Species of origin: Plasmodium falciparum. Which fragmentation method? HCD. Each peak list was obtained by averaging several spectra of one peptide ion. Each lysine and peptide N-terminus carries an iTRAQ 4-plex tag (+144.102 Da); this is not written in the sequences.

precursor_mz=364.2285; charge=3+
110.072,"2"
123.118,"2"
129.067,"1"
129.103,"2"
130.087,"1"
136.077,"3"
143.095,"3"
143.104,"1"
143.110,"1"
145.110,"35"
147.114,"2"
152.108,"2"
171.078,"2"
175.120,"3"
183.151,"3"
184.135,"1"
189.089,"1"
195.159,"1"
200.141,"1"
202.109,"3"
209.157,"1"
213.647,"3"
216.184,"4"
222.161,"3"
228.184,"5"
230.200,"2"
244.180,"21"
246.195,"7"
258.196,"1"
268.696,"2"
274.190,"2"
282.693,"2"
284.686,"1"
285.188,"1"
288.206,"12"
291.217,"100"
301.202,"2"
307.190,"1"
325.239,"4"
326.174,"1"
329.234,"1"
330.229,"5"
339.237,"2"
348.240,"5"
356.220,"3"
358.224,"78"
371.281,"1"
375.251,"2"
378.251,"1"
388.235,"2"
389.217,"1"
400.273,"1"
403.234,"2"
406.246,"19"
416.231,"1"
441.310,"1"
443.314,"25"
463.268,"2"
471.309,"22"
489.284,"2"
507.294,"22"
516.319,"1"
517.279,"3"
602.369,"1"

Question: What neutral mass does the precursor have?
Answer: The neutral mass is 1089.664 Da, from (m/z − 1.00728) × 3.

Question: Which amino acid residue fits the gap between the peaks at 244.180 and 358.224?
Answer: With a residue mass of 114.043, asparagine (N) matches the gap of 114.044.

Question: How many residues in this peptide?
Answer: It has 7 residues.

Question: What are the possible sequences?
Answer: VNILTDK
Match probability: 99%
Runners-up: none close

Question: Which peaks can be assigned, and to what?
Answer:
mz,ion
145.11,intact tag
216.18,a1
244.18,b1
274.19,y1-NH3
291.22,y1
330.23,a2
358.22,b2
388.24,y2-H2O
389.22,y2-NH3
406.25,y2
443.31,a3
471.31,b3
489.28,y3-H2O
507.29,y3
602.37,y4-H2O

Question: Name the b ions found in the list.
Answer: b1, b2 and b3.

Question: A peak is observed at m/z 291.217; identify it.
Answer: Identity of m/z 291.217: y1 - the last residue (K), charge 1+.